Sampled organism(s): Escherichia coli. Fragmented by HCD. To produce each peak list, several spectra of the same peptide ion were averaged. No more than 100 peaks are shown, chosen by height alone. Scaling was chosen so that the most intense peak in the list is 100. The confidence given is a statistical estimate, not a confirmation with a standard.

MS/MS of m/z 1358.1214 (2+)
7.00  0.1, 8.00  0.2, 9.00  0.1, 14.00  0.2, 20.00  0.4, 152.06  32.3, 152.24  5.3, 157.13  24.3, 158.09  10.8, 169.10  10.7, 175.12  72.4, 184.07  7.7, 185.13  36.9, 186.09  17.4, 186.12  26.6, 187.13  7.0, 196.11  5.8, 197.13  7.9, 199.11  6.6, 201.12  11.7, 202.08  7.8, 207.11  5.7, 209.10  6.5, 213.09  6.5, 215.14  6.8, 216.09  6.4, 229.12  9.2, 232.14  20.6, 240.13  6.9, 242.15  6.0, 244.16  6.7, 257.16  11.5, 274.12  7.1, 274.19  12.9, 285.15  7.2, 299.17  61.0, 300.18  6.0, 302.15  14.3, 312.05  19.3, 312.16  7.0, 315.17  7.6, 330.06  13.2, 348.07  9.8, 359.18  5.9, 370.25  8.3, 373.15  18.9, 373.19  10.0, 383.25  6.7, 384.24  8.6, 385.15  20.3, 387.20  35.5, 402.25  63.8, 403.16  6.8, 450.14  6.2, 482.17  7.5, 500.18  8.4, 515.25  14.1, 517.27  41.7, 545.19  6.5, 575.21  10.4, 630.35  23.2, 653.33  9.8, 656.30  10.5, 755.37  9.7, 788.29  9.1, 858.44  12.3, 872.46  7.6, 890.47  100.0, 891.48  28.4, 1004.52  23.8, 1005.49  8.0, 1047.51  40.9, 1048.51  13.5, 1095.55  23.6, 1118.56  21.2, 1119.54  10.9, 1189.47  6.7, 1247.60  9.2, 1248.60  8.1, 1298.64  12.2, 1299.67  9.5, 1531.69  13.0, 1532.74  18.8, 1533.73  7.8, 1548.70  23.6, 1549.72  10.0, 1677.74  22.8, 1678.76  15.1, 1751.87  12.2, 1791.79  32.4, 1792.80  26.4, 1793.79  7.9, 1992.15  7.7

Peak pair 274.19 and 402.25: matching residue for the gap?
The gap comes to 128.06. The residue that fits is glutamine (Q), residue mass 128.06.

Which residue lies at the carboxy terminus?
The residue is arginine (R).

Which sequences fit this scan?
PTM[Oxidation]YIANVNEDGFENNPYLDQVR
Confidence: very strong
Alternative assignments: -

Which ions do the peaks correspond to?
ion	m/z
int(IA-CO)	157.13
y1-NH3	158.09
y1	175.12
int(IA)	185.13
int(AN)	186.09
b2	199.11
int(LD-CO)	201.12
int(LD)	229.12
y2-NH3	257.16
y2	274.19
int(ANV)	285.15
int(IAN)	299.17
int(IAN) isotope	300.18
y3-H2O	384.24
y3	402.25
y4	517.27
y5	630.35
y7-H2O	872.46
y7	890.47
y7 isotope	891.48
y8	1004.52
y9	1118.56
y10	1247.60
y10 isotope	1248.60
y13-H2O	1548.70
y13-H2O isotope	1549.72
y14-H2O	1677.74
y14-H2O isotope	1678.76
y15-H2O	1791.79
y15-H2O isotope	1792.80
y15-H2O 2nd isotope	1793.79